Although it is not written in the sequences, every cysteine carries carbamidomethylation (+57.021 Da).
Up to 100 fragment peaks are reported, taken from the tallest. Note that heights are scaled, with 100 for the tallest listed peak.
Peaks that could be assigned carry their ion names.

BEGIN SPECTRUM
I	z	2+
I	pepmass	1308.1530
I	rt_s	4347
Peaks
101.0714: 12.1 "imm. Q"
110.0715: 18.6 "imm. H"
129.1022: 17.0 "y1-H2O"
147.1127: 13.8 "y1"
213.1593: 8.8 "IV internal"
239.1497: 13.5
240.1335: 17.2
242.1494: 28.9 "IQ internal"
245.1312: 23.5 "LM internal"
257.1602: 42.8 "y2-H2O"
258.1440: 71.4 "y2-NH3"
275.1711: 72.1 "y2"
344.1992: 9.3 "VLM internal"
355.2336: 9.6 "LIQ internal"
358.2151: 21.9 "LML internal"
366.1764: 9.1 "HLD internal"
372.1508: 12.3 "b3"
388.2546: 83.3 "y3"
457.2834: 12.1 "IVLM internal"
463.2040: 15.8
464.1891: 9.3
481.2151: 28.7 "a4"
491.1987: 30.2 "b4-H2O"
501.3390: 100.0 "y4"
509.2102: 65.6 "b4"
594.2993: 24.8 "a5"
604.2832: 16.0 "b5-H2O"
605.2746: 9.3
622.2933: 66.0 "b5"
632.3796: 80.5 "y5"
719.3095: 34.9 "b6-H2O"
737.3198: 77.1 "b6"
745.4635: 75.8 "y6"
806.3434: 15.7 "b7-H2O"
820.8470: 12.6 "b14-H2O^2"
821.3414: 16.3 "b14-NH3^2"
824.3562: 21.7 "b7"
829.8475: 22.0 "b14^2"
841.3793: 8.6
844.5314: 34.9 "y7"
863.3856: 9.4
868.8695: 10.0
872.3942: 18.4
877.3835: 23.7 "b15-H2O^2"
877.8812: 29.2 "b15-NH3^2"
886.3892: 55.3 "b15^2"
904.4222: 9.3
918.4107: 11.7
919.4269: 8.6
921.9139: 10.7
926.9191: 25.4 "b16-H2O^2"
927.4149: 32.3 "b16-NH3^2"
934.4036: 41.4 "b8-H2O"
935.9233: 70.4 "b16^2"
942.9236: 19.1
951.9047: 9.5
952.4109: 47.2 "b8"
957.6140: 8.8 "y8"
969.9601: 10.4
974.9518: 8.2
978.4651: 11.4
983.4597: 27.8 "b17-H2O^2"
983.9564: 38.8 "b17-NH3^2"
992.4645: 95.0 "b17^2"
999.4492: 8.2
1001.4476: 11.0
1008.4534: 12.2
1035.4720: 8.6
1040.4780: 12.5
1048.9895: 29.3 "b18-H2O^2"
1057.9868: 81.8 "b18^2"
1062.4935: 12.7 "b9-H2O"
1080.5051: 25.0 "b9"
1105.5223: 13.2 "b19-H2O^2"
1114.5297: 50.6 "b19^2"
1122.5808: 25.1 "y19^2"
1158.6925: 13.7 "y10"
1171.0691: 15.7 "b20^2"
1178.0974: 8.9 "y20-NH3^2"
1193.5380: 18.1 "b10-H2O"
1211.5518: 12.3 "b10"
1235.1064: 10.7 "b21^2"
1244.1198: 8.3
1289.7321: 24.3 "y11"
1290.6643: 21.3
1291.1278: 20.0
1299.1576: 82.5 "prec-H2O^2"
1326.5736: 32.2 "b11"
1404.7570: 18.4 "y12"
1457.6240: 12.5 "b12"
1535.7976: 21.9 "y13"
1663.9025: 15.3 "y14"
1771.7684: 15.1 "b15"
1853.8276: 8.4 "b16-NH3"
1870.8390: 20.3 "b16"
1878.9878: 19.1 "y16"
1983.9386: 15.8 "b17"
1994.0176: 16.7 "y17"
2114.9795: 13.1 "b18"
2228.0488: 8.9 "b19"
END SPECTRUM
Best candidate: ENQHLDSQKMDMSNIVLMLIQK
Probability correct: 0.99
Not ruled out: none found
Calculated mass: 2614.2917 Da | Bond coverage: 18 of 21 | Protein match: A-kinase anchor protein 4 (AKAP4, Q5JQC9) | Order not shown by the fragments: E1-Q3, S13-N14

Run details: Source species: Homo sapiens. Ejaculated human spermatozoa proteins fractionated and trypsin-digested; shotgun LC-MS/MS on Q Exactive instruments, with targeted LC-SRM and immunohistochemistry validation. Sample conditions: material: ejaculated spermatozoa. The protease here was trypsin. Method used for fragmentation: HCD.